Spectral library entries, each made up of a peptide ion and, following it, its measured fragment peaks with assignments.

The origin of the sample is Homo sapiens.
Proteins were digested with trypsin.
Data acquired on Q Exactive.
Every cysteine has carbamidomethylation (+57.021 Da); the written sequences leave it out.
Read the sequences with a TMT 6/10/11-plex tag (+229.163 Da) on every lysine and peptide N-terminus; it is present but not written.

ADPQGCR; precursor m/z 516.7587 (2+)
110.07: 389
112.09: 769 <immonium R-NH3>
113.07: 261
115.09: 1127
116.07: 530
133.04: 489 <immonium C(cam)>
137.52: 208
158.09: 1229 <y1-NH3>
175.12: 1675 <y1>
176.16: 278
188.16: 607
195.08: 289
198.12: 348 <internal PQ-CO>
199.34: 214
212.10: 341
218.06: 497 <internal GC>
226.12: 881 <internal PQ>
230.17: 2245 <whole tag>
247.49: 204
272.14: 338
273.21: 957 <a1>
283.14: 280 <internal PQG>
301.21: 1313 <b1>
318.12: 641 <y2-NH3>
319.22: 389
344.25: 1255
367.13: 307
372.24: 414
375.14: 665 <y3-NH3>
392.17: 446 <y3>
415.18: 327
416.23: 7109 <b2>
443.17: 583 <internal PQGC>
461.18: 299
501.29: 417
503.20: 378 <y4-NH3>
508.27: 210
513.29: 286 <b3>
526.27: 570
530.31: 791
532.29: 323
557.25: 258
582.24: 260
583.23: 602
584.33: 375
599.27: 343
600.26: 786 <y5-NH3>
602.33: 605
613.35: 498 <a4>
617.28: 10000 <y5>
641.35: 557 <b4>
673.37: 923
698.37: 414 <b5>
857.42: 314
858.41: 379
874.38: 311
874.44: 273
875.44: 1432
Est. probability: 99%

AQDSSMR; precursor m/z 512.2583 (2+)
110.07: 1165
112.09: 1801 <immonium R-NH3>
113.07: 368
115.09: 1523
116.07: 2022
132.07: 402
136.08: 1395
138.05: 446
143.08: 584
149.02: 663
157.11: 350 <y1-H2O>
158.09: 4252 <y1-NH3>
174.07: 1135
175.12: 10000 <y1>
175.16: 409
176.16: 874
188.16: 1959
191.08: 608 <internal SM-CO>
200.10: 432
219.08: 443 <internal SM>
221.10: 459
223.11: 435
227.07: 506
230.17: 7197 <whole tag>
244.09: 925 <internal QD>
248.18: 384
249.10: 861
272.09: 404
273.21: 1929 <a1>
289.13: 1787 <y2-NH3>
301.21: 2721 <b1>
306.16: 810 <y2>
345.20: 354
376.17: 530 <y3-NH3>
376.19: 393
383.12: 420
393.19: 560 <y3>
401.27: 575 <a2>
429.27: 2488 <b2>
450.21: 563
462.21: 688 <y4-H2O>
463.20: 493 <y4-NH3>
472.31: 1060
480.22: 7776 <y4>
544.29: 6772 <b3>
560.21: 437
575.29: 576
595.25: 831 <y5>
603.33: 529 <a4>
613.31: 1402 <b4-H2O>
631.32: 3162 <b4>
662.32: 387
663.32: 464
680.38: 550
690.36: 2818 <a5>
700.35: 1259 <b5-H2O>
718.36: 3199 <b5>
723.31: 925 <y6>
794.34: 1179
821.40: 484
847.38: 357
848.35: 1604
865.38: 3629
866.38: 5582
Est. probability: 99%

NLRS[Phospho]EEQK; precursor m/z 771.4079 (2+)
110.07: 1079
112.09: 343 <immonium R-NH3>
155.13: 951
173.15: 1004
175.12: 697
175.16: 383
186.15: 667
230.17: 7651 <whole tag>
248.18: 2856
344.21: 1602 <b1>
376.28: 1833 <y1>
386.26: 407
429.30: 681 <a2>
431.25: 761
457.29: 854 <b2>
463.31: 362
474.32: 381
495.32: 654
504.33: 981 <y2>
571.38: 1170
596.37: 996 <b3-NH3>
613.40: 1201 <b3>
630.42: 671
633.38: 514 <y3>
636.33: 343
645.36: 536
682.42: 967 <b4-H3PO4>
692.40: 438
699.91: 622
701.41: 553
708.42: 1891
713.41: 1005
713.90: 3216
722.42: 10000 <parent-H3PO4 2+>
731.42: 8303
762.42: 550 <y4>
811.46: 412 <b5-H3PO4>
829.47: 389
831.44: 1177 <y5-H3PO4>
849.45: 409
912.51: 391
923.47: 349
940.50: 346 <b6-H3PO4>
958.52: 400
1069.55: 553
1086.57: 1517
1103.60: 746
1104.58: 519
1214.66: 356
1254.67: 350
1255.66: 452
1261.72: 573
1270.69: 676
1271.69: 1226
1286.70: 384
1287.69: 1198
1288.71: 861
1289.71: 3734
1290.69: 903
1305.72: 570
1307.72: 2810
1316.70: 333
1317.71: 709
1318.71: 735
Est. probability: 99%

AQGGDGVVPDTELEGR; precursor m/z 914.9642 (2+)
112.09: 887 <immonium R-NH3>
115.09: 588
116.07: 644
158.09: 2152 <y1-NH3>
173.15: 1128
175.12: 2805 <y1>
175.16: 492
185.09: 441 <internal PD-CO>
186.15: 1488
188.16: 681
213.09: 1658 <internal PD>
215.11: 979 <y2-NH3>
215.14: 501 <internal EL-CO>
230.17: 10000 <whole tag>
231.10: 1206 <internal TE>
232.14: 4627 <y2>
243.13: 771 <internal EL>
273.21: 3435 <a1>
296.12: 1076 <internal PDT-H2O>
301.21: 4790 <b1>
314.13: 1490 <internal PDT>
317.20: 730
326.14: 705
344.18: 505 <internal TEL>
361.18: 487 <y3>
376.27: 917
398.13: 545
401.27: 1446 <a2>
415.18: 459
425.16: 895
429.26: 2338 <b2>
443.18: 1834 <internal PDTE>
446.24: 934
457.24: 636 <y4-NH3>
474.27: 2627 <y4>
486.29: 764 <b3>
528.27: 903
538.25: 638
543.30: 1049
556.26: 750 <internal PDTEL>
560.33: 433
561.32: 486
586.35: 615
603.31: 523 <y5>
629.42: 1044
658.33: 5793 <b5>
660.33: 940
685.30: 542 <internal PDTELE>
704.35: 9941 <y6>
715.36: 4812 <b6>
786.43: 4019 <a7>
814.42: 6772 <b7>
885.50: 963
899.41: 579 <y8-NH3>
1015.50: 884 <y9>
1125.57: 1357 <b10>
1127.57: 435
1171.59: 5848 <y11>
1400.67: 805 <y14>
1656.77: 440
1671.79: 451
1672.80: 510
1673.80: 888
1674.80: 1018
Est. probability: 99%

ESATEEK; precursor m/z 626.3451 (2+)
125.92: 170
134.46: 166
158.13: 196
158.14: 323
159.13: 271
175.12: 168
175.16: 486
176.16: 1111
188.16: 1697
199.04: 151
200.00: 181
229.17: 222
230.17: 10000 <whole tag>
248.18: 184
313.24: 188
331.22: 3024 <a1>
359.21: 3406 <b1>
360.14: 178 <internal TEE>
371.15: 188
376.27: 2833 <y1>
418.25: 915 <a2>
428.23: 336 <b2-H2O>
446.24: 2339 <b2>
446.60: 167
458.22: 256
487.31: 181 <y2-H2O>
489.29: 1238 <a3>
505.32: 2183 <y2>
517.28: 1921 <b3>
574.30: 436
576.43: 185
578.28: 188
590.33: 622 <a4>
600.32: 254 <b4-H2O>
616.35: 236 <y3-H2O>
617.34: 384 <parent-H2O 2+>
618.33: 1324 <b4>
634.36: 1105 <y3>
701.89: 156
703.34: 342
719.38: 868 <a5>
729.36: 528 <b5-H2O>
735.35: 272
735.41: 1181 <y4>
735.46: 243
736.35: 303
747.37: 2579 <b5>
787.83: 161
806.44: 1182 <y5>
848.42: 575 <a6>
864.39: 180
876.41: 1547 <b6>
893.48: 2266 <y6>
894.42: 1012
937.43: 293
1004.50: 198
1022.52: 737
1049.54: 232
1051.53: 213
1075.54: 450
1076.54: 997
1093.55: 4225
1093.67: 315
1094.55: 5614
Est. probability: 99%

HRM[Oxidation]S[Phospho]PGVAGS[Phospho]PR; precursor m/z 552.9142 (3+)
110.07: 2129 <immonium H>
112.09: 1990 <immonium R-NH3>
115.09: 975
116.07: 626
140.08: 833
155.08: 705
157.11: 574 <y1-H2O>
158.09: 1279 <y1-NH3>
173.15: 698
175.12: 7056 <y1>
196.11: 712
227.11: 1247
230.17: 2025 <whole tag>
241.16: 606
244.14: 635
248.17: 1427
253.66: 712 <b2-NH3 2+>
255.14: 1365 <y2-NH3>
262.17: 2722 <b2 2+>
272.17: 10000 <y2>
312.17: 579
324.17: 919
324.20: 886
325.19: 835
329.19: 2090
329.68: 930
338.20: 6274
339.23: 1919 <a1>
364.21: 584
367.23: 1019 <b1>
368.26: 719
370.20: 3088 <b4-H3PO4 2+>
381.19: 682
384.26: 1089
398.21: 870 <y4-H3PO4>
406.72: 817
412.23: 764
415.23: 732
450.77: 1804
454.76: 4507
463.76: 2419
464.77: 1035
466.26: 5830
469.25: 2209 <y5-H3PO4>
472.27: 5449
473.77: 910
482.77: 649
487.60: 693
499.76: 876
500.29: 1056
506.30: 609 <b2-NH3>
528.80: 625
563.31: 2222
568.32: 958 <y6-H3PO4>
572.31: 1980
580.32: 1420
621.33: 723
625.34: 1290 <y7-H3PO4>
630.34: 611
658.36: 735
665.37: 693
675.39: 689
722.39: 5234 <y8-H3PO4>
740.41: 749
Est. probability: 99%